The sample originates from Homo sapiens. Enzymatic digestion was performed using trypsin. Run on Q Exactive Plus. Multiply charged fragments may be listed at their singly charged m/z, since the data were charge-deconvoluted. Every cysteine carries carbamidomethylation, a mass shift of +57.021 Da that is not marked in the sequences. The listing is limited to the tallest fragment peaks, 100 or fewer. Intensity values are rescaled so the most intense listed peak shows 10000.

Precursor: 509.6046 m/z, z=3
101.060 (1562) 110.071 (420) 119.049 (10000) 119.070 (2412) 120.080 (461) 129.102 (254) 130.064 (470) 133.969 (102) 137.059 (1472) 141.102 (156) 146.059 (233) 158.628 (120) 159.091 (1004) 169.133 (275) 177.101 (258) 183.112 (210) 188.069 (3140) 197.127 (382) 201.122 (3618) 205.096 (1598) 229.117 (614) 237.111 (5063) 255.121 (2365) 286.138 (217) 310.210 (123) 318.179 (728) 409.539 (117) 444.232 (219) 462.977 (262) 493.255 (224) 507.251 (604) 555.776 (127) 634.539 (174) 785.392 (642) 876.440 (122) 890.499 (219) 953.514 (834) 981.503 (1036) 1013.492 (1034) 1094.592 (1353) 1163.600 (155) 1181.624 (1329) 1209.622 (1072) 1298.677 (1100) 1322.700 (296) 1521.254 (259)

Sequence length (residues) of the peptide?
Its length is 13 residues.

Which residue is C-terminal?
That is tryptophan (W).

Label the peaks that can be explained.
| m/z | ion |
|---|---|
| 110.07 | imm H |
| 120.08 | imm F |
| 159.09 | imm W |
| 201.12 | a2 |
| 205.10 | y1 |
| 229.12 | b2 |
| 286.14 | b3 |
| 310.21 | int PVL |
| 318.18 | y2 |
| 507.25 | b9^2+ |
| 555.78 | b10^2+ |
| 876.44 | b8 |
| 1013.49 | b9 |
| 1094.59 | y9 |
| 1181.62 | a11 |
| 1209.62 | b11 |
| 1298.68 | y11 |
| 1322.70 | b12 |

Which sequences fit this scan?
DLGFSKLDHPVLW (prob. 99%)

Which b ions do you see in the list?
b2, b3, b8, b9, b10, b11 and b12.

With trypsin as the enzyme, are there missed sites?
Count: 1. Location: after K6.